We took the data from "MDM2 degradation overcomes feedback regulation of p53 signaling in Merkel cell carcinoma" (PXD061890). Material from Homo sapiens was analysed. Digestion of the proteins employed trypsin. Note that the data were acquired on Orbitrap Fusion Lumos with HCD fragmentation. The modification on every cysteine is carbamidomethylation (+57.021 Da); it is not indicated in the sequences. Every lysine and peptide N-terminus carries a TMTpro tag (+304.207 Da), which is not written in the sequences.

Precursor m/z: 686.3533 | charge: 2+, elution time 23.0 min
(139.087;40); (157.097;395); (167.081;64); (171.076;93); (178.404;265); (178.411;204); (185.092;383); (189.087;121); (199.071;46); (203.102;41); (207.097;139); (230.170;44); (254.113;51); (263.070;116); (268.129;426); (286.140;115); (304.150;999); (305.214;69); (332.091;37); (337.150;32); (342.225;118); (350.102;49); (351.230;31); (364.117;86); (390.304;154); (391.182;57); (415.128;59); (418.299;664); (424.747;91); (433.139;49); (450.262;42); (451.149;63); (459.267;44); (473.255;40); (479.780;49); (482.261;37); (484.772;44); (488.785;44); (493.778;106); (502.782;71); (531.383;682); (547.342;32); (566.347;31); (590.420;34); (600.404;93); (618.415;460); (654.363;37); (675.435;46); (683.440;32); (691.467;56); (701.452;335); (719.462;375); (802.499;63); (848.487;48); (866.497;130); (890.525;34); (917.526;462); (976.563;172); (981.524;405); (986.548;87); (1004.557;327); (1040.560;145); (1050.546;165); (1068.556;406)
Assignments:
- int(SP-CO), 157.097
- int(SP-H2O), 167.081
- int(SP), 185.092
- y2-H2O, 189.087
- y2, 207.097
- int(M(ox)D), 263.070
- y3-H2O, 286.140
- y3, 304.150
- cleaved tag, 305.214
- int(M(ox)DS-H2O), 332.091
- int(M(ox)DS), 350.102
- int(TM(ox)D), 364.117
- a1, 390.304
- y4, 391.182
- b1, 418.299
- int(STM(ox)D), 451.149
- b2, 531.383
- a3, 590.420
- b3-H2O, 600.404
- b3, 618.415
- a4, 691.467
- b4-H2O, 701.452
- b4, 719.462
- b5-CH4SO, 802.499
- b5-H2O, 848.487
- b5, 866.497
- b6-CH4SO, 917.526
- b6, 981.524
- b7-CH4SO, 1004.557
- a7, 1040.560
- b7-H2O, 1050.546
- b7, 1068.556
Call: ILSTM(ox)DSPST (prob. 99%)
Mods: oxidation on M5
Calculated mass: 1370.6924 Da
Intensity explained: 75%
Backbone bonds with an ion: 8 of 9
From protein: Acetyl-CoA carboxylase 1 (ACACA, Q13085)
Residues: 2337-2346
Taxon: Homo sapiens
Stretches of unproven order: S9-T10